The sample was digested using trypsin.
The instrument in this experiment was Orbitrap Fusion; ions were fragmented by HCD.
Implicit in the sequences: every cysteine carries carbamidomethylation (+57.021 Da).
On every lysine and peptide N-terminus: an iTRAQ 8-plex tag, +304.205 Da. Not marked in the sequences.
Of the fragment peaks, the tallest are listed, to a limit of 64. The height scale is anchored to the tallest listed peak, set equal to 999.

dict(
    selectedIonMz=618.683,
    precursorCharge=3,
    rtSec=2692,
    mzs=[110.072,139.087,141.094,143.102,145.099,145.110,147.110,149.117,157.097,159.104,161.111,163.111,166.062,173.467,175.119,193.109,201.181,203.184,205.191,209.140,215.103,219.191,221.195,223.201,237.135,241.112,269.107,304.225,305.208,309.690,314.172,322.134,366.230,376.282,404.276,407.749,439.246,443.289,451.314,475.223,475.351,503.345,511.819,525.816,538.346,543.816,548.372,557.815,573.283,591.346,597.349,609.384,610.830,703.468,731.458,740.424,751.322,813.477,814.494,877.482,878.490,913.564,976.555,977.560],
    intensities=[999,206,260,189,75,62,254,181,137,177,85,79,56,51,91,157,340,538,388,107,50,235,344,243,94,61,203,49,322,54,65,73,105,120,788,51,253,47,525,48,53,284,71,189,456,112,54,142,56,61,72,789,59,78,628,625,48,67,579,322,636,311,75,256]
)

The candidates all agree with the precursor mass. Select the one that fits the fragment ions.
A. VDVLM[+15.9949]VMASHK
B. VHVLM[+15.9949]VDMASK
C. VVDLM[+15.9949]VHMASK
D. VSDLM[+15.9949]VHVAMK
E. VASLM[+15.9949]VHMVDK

Choice C (VVDLM[+15.9949]VHMASK).

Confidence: very strong
Fragment matches: 110.072 is imm H, 609.384 is y3, 404.276 is b1, 878.490 is b5, 731.458 is b4, 740.424 is y4, 814.494 is b5-CH4SO, 451.314 is y1, 538.346 is y2, 877.482 is y5, 913.564 is b6-CH4SO, 503.345 is b2, 977.560 is b6, 439.246 is y5²⁺, 269.107 is int(HM), 557.815 is b7²⁺, 376.282 is a1, 209.140 is int(VH-CO), 237.135 is int(VH), 976.555 is y6, 597.349 is precursor-CH4SO³⁺, 241.112 is int(HM-CO), 475.351 is a2, 215.103 is int(VD), 475.223 is int(VDLM[+15.9949])